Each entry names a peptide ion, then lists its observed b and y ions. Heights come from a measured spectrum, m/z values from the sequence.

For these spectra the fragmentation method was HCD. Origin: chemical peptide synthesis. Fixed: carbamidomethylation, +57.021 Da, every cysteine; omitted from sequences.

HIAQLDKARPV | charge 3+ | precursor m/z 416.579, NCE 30
<pre>
118.086/0.100 y1;
186.124/0.080 y3²⁺;
215.139/0.320 y2;
251.150/0.440 b2;
285.690/0.240 y5²⁺;
322.187/0.110 b3;
343.203/0.100 y6²⁺;
371.240/0.170 y3;
399.745/0.110 y7²⁺;
442.277/0.790 y4;
450.246/0.320 b4;
499.293/1.000 y9²⁺;
570.372/0.490 y5;
685.399/0.390 y6;
798.483/0.300 y7;
926.542/0.130 y8;
997.579/0.100 y9
</pre>

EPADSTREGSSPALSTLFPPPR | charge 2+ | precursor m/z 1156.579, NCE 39
<pre>
175.119/0.140 y1;
227.103/0.040 b2;
272.172/0.110 y2;
369.224/0.240 y3;
413.167/0.020 b4;
466.277/1.000 y4;
500.199/0.020 b5;
613.346/0.160 y5;
643.286/0.070 b13²⁺;
699.828/0.050 b14²⁺;
726.430/0.070 y6;
757.348/0.050 b7;
827.477/0.050 y7;
856.460/0.050 y16²⁺;
886.390/0.030 b8;
906.984/0.070 y17²⁺;
914.509/0.110 y8;
943.412/0.030 b9;
950.500/0.920 y18²⁺;
1008.013/0.060 y19²⁺;
1027.594/0.070 y9;
1030.444/0.030 b10;
1043.532/0.030 y20²⁺;
1092.058/0.700 y21²⁺;
1098.631/0.060 y10;
1117.476/0.060 b11;
1195.683/0.320 y11;
1282.715/0.100 y12;
1285.566/0.040 b13;
1369.747/0.080 y13;
1426.769/0.210 y14;
1555.812/0.140 y15;
1586.729/0.030 b16;
1699.813/0.020 b17;
1846.882/0.040 b18
</pre>

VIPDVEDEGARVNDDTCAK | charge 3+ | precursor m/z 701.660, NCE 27
<pre>
147.113/0.044 y1;
213.160/0.147 b2;
218.150/0.015 y2;
479.228/0.073 y4;
594.255/0.044 y5;
603.780/0.044 y11²⁺;
668.302/0.103 y12²⁺;
725.815/0.103 y13²⁺;
790.336/0.206 y14²⁺;
839.870/0.323 y15²⁺;
897.384/0.279 y16²⁺;
945.910/1.000 y17²⁺
</pre>

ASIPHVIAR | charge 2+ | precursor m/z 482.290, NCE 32
<pre>
159.076/0.090 b2;
175.119/0.240 y1;
246.156/0.030 y2;
298.187/0.310 y5²⁺;
303.174/0.030 b6²⁺;
346.714/0.700 y6²⁺;
359.240/0.100 y3;
369.213/0.010 b4;
403.256/0.030 y7²⁺;
458.309/0.300 y4;
506.272/0.020 b5;
595.367/0.210 y5;
692.420/1.000 y6;
805.504/0.030 y7;
892.536/0.010 y8
</pre>

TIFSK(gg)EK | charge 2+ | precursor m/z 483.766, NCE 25
<pre>
215.139/0.280 b2;
276.155/0.010 y2;
362.207/0.020 b3;
376.701/0.090 y5²⁺;
433.243/0.020 y6²⁺;
518.293/0.030 y3;
605.325/0.150 y4;
752.394/1.000 y5
</pre>

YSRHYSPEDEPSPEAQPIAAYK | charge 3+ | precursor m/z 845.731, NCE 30
<pre>
147.113/0.110 y1;
310.176/0.150 y2;
381.213/0.160 y3;
397.683/0.070 b6²⁺;
407.204/0.110 b3;
446.209/0.080 b7²⁺;
452.250/0.220 y4;
510.730/0.140 b8²⁺;
544.293/1.000 y10²⁺;
565.334/0.030 y5;
568.244/0.760 b9²⁺;
587.809/0.100 y11²⁺;
632.765/0.640 b10²⁺;
636.335/0.280 y12²⁺;
662.387/0.880 y6;
681.291/0.200 b11²⁺;
707.326/0.350 b5;
724.807/0.180 b12²⁺;
790.446/0.130 y7;
794.358/0.590 b6;
837.855/0.060 b14²⁺;
861.483/0.390 y8;
871.418/0.060 y16²⁺;
873.374/0.050 b15²⁺;
914.934/0.020 y17²⁺;
937.403/0.140 b16²⁺;
985.929/0.020 b17²⁺;
990.525/0.150 y9;
1020.453/0.170 b8;
1087.578/0.860 y10;
1113.509/0.010 b20²⁺;
1135.480/0.610 b9;
1174.610/0.220 y11;
1264.523/0.700 b10;
1271.663/0.390 y12;
1400.706/0.020 y13;
1448.608/0.130 b12
</pre>

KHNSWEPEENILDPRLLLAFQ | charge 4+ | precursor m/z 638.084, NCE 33
<pre>
147.076/1.000 y1;
266.161/0.050 b2;
294.145/0.290 y2;
365.182/0.020 y3;
380.204/0.020 b3;
391.683/0.030 b6²⁺;
440.209/0.030 b7²⁺;
479.298/0.020 y8²⁺;
504.730/0.040 b8²⁺;
569.252/0.060 b9²⁺;
626.273/0.180 b10²⁺;
653.315/0.030 b5;
653.662/0.010 b16³⁺;
682.815/0.100 b11²⁺;
739.357/0.020 b12²⁺;
782.358/0.120 b6;
796.871/0.040 b13²⁺;
957.588/0.020 y8;
979.990/0.020 b16²⁺;
1008.453/0.010 b8;
1036.532/0.060 b17²⁺;
1093.074/0.050 b18²⁺;
1128.592/0.080 b19²⁺
</pre>

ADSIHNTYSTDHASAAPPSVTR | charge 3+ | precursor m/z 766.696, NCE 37
<pre>
175.119/0.230 y1;
187.071/0.160 b2;
274.103/0.230 b3;
276.167/0.070 y2;
328.690/0.080 y6²⁺;
524.246/0.190 b5;
559.320/0.200 y5;
638.289/0.080 b6;
656.373/1.000 y6;
671.787/0.130 b12²⁺;
727.410/0.350 y7;
739.337/0.090 b7;
798.447/0.300 y8;
821.858/0.070 b16²⁺;
885.479/0.930 y9;
887.921/0.110 y17²⁺;
902.400/0.080 b8;
956.516/0.580 y10;
989.432/0.070 b9;
1093.575/0.140 y11;
1205.507/0.350 b11;
1208.602/0.060 y12
</pre>

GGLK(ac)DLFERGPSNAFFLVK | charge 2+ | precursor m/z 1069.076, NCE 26
<pre>
147.113/0.190 y1;
246.181/0.380 y2;
359.265/0.370 y3;
398.240/0.110 b4;
506.334/0.350 y4;
513.267/0.190 b5;
626.351/0.090 b6;
653.402/0.150 y5;
724.439/0.050 y6;
742.878/0.600 b14²⁺;
773.419/0.090 b7;
812.946/0.400 y14²⁺;
816.412/0.780 b15²⁺;
870.459/0.050 y15²⁺;
889.947/1.000 b16²⁺;
902.462/0.130 b8;
946.489/0.920 b17²⁺;
955.512/0.100 y16²⁺;
996.023/0.460 b18²⁺;
1012.054/0.040 y17²⁺;
1022.567/0.040 y9;
1040.565/0.030 y18²⁺;
1058.563/0.200 b9;
1079.588/0.120 y10;
1115.584/0.130 b10;
1235.690/0.170 y11;
1299.669/0.040 b12;
1364.732/0.100 y12;
1413.712/0.120 b13;
1484.749/0.160 b14;
1511.801/0.050 y13;
1631.818/0.250 b15;
1778.886/0.170 b16;
1891.970/0.180 b17;
1991.039/0.030 b18
</pre>

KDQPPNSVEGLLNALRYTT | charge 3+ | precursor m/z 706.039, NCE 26
<pre>
120.066/0.424 y1;
221.113/0.091 y2;
372.188/0.182 b3;
384.177/0.151 y3;
419.725/0.091 y7²⁺;
433.722/0.091 b8²⁺;
498.243/0.121 b9²⁺;
526.754/0.333 b10²⁺;
540.278/0.333 y4;
583.296/0.576 b11²⁺;
639.838/0.273 b12²⁺;
653.362/0.485 y5;
680.336/0.091 b6;
696.859/0.333 b13²⁺;
724.399/0.394 y6;
732.378/0.455 b14²⁺;
767.368/0.182 b7;
838.442/1.000 y7;
866.437/0.242 b8;
866.971/0.697 b16²⁺;
948.502/0.515 b17²⁺;
951.526/0.333 y8;
995.479/0.121 b9;
999.026/0.364 b18²⁺;
1052.501/0.576 b10;
1121.631/0.121 y10;
1165.585/0.424 b11
</pre>

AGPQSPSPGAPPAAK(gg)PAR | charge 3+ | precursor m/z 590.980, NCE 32
<pre>
172.108/0.010 y3²⁺;
175.119/0.020 y1;
226.119/0.150 b3;
328.696/0.010 y5²⁺;
343.209/0.080 y3;
354.177/0.040 b4;
364.214/0.010 y6²⁺;
412.741/0.240 y7²⁺;
441.209/0.040 b5;
461.267/1.000 y8²⁺;
538.262/0.020 b6;
573.823/0.110 y11²⁺;
585.347/0.040 y4;
617.339/0.010 y12²⁺;
625.294/0.040 b7;
656.384/0.080 y5;
665.865/0.020 y13²⁺;
709.381/0.020 y14²⁺;
722.347/0.040 b8;
727.421/0.110 y6;
779.368/0.070 b9;
824.474/0.540 y7;
850.405/0.120 b10;
921.526/0.290 y8;
992.564/0.010 y9;
1049.585/0.020 y10;
1146.638/0.020 y11
</pre>

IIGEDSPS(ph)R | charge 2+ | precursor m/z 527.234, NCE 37
<pre>
175.119/0.930 y1;
227.175/1.000 b2;
284.197/0.250 b3;
342.117/0.050 y2;
439.170/0.070 y3;
526.202/0.200 y4;
641.229/0.120 y5;
827.293/0.750 y7
</pre>